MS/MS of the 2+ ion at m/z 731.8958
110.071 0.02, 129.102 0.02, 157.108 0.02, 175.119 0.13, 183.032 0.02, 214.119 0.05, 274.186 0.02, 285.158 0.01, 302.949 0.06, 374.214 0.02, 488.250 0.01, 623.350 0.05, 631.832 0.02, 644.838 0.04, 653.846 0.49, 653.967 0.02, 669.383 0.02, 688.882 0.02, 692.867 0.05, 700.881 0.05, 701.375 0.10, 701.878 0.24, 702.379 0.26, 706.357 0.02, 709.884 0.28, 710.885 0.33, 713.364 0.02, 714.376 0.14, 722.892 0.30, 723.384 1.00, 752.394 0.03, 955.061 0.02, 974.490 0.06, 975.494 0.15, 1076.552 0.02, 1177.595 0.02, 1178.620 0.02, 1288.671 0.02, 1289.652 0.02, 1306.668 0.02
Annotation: y1 = 175.119 | y2 = 274.186 | y5 = 623.350 | y6 = 752.394 | y11 = 1178.620 | y12 = 1306.668 | y12²⁺ = 653.846 | b12 = 1288.671 | b12²⁺ = 644.838 | y1-H2O = 157.108 | y12-NH3 = 1289.652 | precursor-H2O²⁺ = 722.892 | precursor-NH3²⁺ = 723.384 | internal GGV = 214.119
Candidates, best first:
1) RQGGGVRETFTVR (prob. 0.99)
Monoisotopic mass: 1461.7801 Da
Bonds covered: 6 of 12
Taxon: Frankia alni
Residues the ladder does not order: G3-R7, T9-T11

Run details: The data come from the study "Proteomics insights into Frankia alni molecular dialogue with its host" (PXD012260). This one is from Frankia alni ACN14a. The sample: strain: ACN14a. Cleavage enzyme: trypsin. The instrument used was Q Exactive.